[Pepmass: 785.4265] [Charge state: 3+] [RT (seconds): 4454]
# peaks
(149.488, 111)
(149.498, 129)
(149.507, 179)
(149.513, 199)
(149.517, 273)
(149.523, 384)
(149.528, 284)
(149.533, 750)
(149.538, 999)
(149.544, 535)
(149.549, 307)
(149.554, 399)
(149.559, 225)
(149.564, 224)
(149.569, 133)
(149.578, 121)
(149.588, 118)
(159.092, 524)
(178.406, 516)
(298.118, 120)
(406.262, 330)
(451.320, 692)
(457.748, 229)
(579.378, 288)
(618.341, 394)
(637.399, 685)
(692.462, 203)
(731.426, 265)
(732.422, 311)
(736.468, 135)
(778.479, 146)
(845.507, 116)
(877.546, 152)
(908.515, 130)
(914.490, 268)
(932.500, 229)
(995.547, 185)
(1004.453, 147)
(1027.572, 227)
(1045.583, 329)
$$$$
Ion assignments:
y1 +K(tmtpro) 451.320
y2 +W 637.399
y3 +V 736.468
y5 +GD 908.515
y6 +S 995.547
b1 +(tmtpro)-T 406.262
b3 +PD 618.341
b4 +I 731.426
b6 +NS 932.500
b7 +L 1045.583
b6-H2O 914.490
b7-H2O 1027.572
imm W 159.092
Plausible peptides:
  (tmtpro)-TPDINSLWQSGDVWK(tmtpro)	very strong, 99%
Modifications: a TMTpro tag on the N-terminus and a TMTpro tag on K15
Elemental formula: C95[13C]14H166N22[15N]4O31
Explained intensity: 37%
Cleavages seen: 10 of 14
Source protein: Sterile alpha motif domain-containing protein 9 (SAMD9, Q5K651)
Residues: 1505-1519
Neutral mass: 2353.258 Da

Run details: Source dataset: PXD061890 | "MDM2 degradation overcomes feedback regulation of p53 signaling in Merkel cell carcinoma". Species of origin: Homo sapiens. Digestion of the proteins employed trypsin. Instrument: Orbitrap Fusion Lumos; fragmentation: HCD.